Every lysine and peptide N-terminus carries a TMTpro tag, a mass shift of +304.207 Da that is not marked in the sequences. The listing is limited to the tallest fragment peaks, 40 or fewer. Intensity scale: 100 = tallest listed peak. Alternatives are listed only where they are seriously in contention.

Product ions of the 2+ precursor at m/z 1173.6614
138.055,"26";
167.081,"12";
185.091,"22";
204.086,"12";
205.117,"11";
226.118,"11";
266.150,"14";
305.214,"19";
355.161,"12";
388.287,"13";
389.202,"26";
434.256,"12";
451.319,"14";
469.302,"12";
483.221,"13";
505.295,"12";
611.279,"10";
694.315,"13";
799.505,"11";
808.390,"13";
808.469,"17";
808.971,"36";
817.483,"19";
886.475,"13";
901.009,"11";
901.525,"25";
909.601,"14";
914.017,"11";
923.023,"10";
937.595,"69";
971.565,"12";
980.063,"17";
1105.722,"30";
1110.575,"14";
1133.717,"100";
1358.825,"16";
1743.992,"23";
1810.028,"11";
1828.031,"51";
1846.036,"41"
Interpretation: EAKPVPQEQQTLPSVS
P(correct): 99%
Modified residues: only the fixed ones
Mass error: -0.2 ppm
Explained intensity: 54%
Bond coverage: 10 of 15
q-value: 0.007
Protein's organism: Mus musculus
Order not fixed by the main ion series: P4-V5, P6-Q7, E8-Q9, P13-S14, V15-S16
What each peak is: [(205.117, "y2 +VS"), (389.202, "y4 +PS"), (434.256, "b1 +E"), (505.295, "b2 +A"), (937.595, "b3 +K"), (1133.717, "b5 +PV"), (1358.825, "b7 +PQ"), (808.469, "b9^2 +EQ"), (1743.992, "b10 +Q"), (923.023, "b11^2 +T"), (914.017, "b11-H2O^2"), (909.601, "a3"), (1105.722, "a5"), (167.081, "int. PS-H2O"), (185.091, "int. PS"), (226.118, "int. PQ"), (355.161, "int. PQE"), (483.221, "int. PQEQ"), (611.279, "int. PQEQQ"), (305.214, "intact tag")]

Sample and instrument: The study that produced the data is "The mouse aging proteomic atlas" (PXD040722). The sample was sourced from Mus musculus. Conditions of this sample: strain: C57BL/6J; genotype: wild type; mixed in run: ages 6, 15, 24 and 30 months. Proteolytic enzyme: trypsin. Analysis was carried out on Orbitrap Fusion Lumos.